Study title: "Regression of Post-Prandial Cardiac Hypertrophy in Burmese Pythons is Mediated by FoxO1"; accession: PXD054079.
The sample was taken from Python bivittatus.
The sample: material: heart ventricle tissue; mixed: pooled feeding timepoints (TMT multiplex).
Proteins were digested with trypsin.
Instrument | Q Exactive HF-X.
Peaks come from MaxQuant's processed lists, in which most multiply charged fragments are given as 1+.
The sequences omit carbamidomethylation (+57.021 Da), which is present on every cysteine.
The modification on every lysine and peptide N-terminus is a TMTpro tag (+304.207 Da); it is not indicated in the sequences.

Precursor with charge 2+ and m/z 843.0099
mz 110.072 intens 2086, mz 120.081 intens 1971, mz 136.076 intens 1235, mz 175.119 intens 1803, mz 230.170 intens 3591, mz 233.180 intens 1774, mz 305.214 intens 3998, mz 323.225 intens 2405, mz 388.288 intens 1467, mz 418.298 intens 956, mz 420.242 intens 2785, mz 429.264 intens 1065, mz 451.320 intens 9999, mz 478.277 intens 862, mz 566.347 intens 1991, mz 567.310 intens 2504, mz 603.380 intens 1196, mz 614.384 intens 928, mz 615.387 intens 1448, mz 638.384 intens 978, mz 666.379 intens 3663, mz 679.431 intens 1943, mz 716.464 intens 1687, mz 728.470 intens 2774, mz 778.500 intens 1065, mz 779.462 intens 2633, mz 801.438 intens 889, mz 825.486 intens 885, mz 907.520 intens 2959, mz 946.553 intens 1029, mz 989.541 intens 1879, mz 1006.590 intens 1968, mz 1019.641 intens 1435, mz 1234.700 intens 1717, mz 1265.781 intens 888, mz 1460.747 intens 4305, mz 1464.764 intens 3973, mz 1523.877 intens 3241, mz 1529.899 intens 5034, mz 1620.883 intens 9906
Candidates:
1) DFVIQVLDK: 0.99
Formula: C66[13C]14H131N13[15N]4O21; Explained intensity: 43%; Bond coverage: 8 of 8; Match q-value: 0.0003; Protein match: HECT-type E3 ubiquitin transferase (LOC103061850, A0A9F2R810); Taxon: Python bivittatus; Precursor neutral mass: 1684.005 Da; Stretches of unproven order: none
What each peak is:
mz 110.072 intens 2086 = n/a, mz 120.081 intens 1971 = F immonium, mz 136.076 intens 1235 = n/a, mz 175.119 intens 1803 = n/a, mz 230.170 intens 3591 = n/a, mz 233.180 intens 1774 = n/a, mz 305.214 intens 3998 = intact tag, mz 323.225 intens 2405 = n/a, mz 388.288 intens 1467 = n/a, mz 418.298 intens 956 = n/a, mz 420.242 intens 2785 = b(1), mz 429.264 intens 1065 = n/a, mz 451.320 intens 9999 = y(1), mz 478.277 intens 862 = n/a, mz 566.347 intens 1991 = y(2), mz 567.310 intens 2504 = b(2), mz 603.380 intens 1196 = n/a, mz 614.384 intens 928 = n/a, mz 615.387 intens 1448 = n/a, mz 638.384 intens 978 = a(3), mz 666.379 intens 3663 = b(3), mz 679.431 intens 1943 = y(3), mz 716.464 intens 1687 = n/a, mz 728.470 intens 2774 = n/a, mz 778.500 intens 1065 = y(4), mz 779.462 intens 2633 = b(4), mz 801.438 intens 889 = n/a, mz 825.486 intens 885 = n/a, mz 907.520 intens 2959 = b(5), mz 946.553 intens 1029 = n/a, mz 989.541 intens 1879 = n/a, mz 1006.590 intens 1968 = b(6), mz 1019.641 intens 1435 = y(6), mz 1234.700 intens 1717 = b(8), mz 1265.781 intens 888 = y(8), mz 1460.747 intens 4305 = n/a, mz 1464.764 intens 3973 = n/a, mz 1523.877 intens 3241 = n/a, mz 1529.899 intens 5034 = n/a, mz 1620.883 intens 9906 = n/a